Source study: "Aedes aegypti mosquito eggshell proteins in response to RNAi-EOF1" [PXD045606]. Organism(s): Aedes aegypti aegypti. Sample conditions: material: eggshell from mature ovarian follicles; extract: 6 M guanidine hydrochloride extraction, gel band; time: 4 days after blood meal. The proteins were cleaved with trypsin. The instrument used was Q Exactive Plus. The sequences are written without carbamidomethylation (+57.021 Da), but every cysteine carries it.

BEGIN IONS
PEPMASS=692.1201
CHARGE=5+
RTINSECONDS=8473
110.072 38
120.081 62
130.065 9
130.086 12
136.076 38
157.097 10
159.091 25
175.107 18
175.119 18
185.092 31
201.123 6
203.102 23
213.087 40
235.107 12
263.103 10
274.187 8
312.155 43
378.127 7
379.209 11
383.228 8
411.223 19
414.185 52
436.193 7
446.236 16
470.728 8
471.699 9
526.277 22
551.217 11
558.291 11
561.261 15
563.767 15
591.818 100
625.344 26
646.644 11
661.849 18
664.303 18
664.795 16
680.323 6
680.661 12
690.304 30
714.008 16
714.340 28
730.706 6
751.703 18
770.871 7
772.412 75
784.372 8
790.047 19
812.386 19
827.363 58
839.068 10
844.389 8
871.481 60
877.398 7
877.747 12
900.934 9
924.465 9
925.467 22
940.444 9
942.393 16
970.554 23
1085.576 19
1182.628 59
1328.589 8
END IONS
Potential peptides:
- DPNSHLYDFDLTTHIM(ox)LVSDWLHEDAAER (0.99)
Mods: oxidation on M16; Elemental formula: C152H222N40O51S; Calculated mass: 3455.5728 Da; Mass error: -2.5 ppm; Share of listed intensity explained: 56%; Order not fixed by the main ion series: D1-P2, N3-H5, L17-V18, S19-D20, L22-H23, A26-E28
Matched peaks: y1 = 175.119 | y4 = 446.236 | y5 = 561.261 | y6 = 690.304 | y8 = 940.444 | y8²⁺ = 470.728 | y9²⁺ = 563.767 | y11 = 1328.589 | y11²⁺ = 664.795 | y13²⁺ = 770.871 | y14²⁺ = 844.389 | y15²⁺ = 900.934 | y16³⁺ = 646.644 | y17³⁺ = 680.323 | y18³⁺ = 714.008 | y19³⁺ = 751.703 | y20³⁺ = 790.047 | y21³⁺ = 839.068 | b2 = 213.087 | b5 = 551.217 | b6 = 664.303 | b7 = 827.363 | b7²⁺ = 414.185 | b8 = 942.393 | b8²⁺ = 471.699 | y14-CH4SO²⁺ = 812.386 | a2 = 185.092 | int. TT-CO = 175.107 | int. TT = 203.102 | int. DF-CO = 235.107 | int. DF = 263.103 | int. DFD = 378.127 | int. PNSH = 436.193 | imm. H = 110.072 | imm. F = 120.081 | imm. Y = 136.076 | imm. W = 159.091 | y17³⁺ 13C = 680.661 | y18³⁺ 13C = 714.340